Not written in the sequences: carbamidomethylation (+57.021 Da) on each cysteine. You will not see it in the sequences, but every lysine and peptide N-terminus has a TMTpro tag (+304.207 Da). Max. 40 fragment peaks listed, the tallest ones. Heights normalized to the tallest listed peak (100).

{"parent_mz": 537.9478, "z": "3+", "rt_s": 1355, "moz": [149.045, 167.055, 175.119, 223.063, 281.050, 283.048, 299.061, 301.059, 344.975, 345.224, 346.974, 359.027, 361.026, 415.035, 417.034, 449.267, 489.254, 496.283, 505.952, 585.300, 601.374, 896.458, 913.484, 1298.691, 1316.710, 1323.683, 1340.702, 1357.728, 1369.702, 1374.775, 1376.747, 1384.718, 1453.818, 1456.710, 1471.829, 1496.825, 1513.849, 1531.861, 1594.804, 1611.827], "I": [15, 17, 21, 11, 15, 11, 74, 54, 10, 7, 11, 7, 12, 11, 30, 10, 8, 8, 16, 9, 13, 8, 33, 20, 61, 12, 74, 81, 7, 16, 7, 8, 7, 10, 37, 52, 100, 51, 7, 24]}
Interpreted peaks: 175.119 y1; 345.224 y3; 913.484 y8; 585.300 y5-H2O; 896.458 y8-NH3; 601.374 b3-H3PO4; 1611.827 precursor
Interpretation: ARS(ph)PGREEVAR 0.90
Modified residues: phosphorylation on S3
Calculated monoisotopic mass: 1610.8215 Da
Precursor mass error: +0.1 ppm
Matched intensity: 12%
Cleavages seen: 3 of 10
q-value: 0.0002

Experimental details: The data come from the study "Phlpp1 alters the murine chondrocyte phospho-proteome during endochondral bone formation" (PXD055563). The origin of the sample is Mus musculus. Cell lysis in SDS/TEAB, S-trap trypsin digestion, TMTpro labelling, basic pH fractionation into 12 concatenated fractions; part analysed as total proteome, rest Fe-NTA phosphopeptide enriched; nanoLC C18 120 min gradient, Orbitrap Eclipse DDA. Sample conditions: material: chondrocytes; extract: phosphopeptide enriched (Fe-NTA); fraction: 09. The digestion used trypsin.